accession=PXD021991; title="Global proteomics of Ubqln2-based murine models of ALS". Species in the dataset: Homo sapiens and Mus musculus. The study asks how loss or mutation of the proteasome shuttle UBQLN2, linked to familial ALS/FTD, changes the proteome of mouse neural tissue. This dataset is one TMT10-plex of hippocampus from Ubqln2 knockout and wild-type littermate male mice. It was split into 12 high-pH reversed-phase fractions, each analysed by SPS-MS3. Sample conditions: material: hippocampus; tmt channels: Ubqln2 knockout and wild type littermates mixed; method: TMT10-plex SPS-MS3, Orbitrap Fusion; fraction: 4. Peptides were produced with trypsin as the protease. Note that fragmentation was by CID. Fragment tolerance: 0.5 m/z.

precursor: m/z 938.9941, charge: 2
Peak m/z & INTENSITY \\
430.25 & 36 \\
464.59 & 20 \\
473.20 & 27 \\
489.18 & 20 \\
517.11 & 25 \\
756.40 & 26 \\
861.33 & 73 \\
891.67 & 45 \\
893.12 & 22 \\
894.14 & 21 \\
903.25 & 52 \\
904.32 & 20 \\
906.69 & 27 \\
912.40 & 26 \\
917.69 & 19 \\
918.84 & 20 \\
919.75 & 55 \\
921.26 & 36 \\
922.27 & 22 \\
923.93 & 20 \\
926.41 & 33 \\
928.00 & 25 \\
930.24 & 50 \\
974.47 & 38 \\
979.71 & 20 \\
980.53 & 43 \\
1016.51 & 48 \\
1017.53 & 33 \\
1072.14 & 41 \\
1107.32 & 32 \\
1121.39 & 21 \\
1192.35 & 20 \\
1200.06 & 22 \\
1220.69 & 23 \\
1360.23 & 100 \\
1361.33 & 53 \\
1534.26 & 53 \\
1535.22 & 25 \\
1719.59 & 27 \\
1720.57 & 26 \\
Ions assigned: [(861.33, "y8"), (974.47, "y9"), (1121.39, "y10"), (1192.35, "y11"), (430.25, "b2"), (517.11, "b3"), (756.40, "b6"), (903.25, "b7"), (1016.51, "b8"), (489.18, "a3"), (930.24, "prec-H2O++"), (904.32, "b7 iso1"), (1017.53, "b8 iso1")]
Sequences that fit:
#1 [TMT6plex]-LSSPAAFLPAC[Carbamidomethyl]SSPSR [90%]
Monoisotopic mass: 1875.9716 Da
Bonds covered: 6 of 15
Measured neutral mass: 1875.974 Da
Stretches of unproven order: L1-S2, P4-A5, P9-R16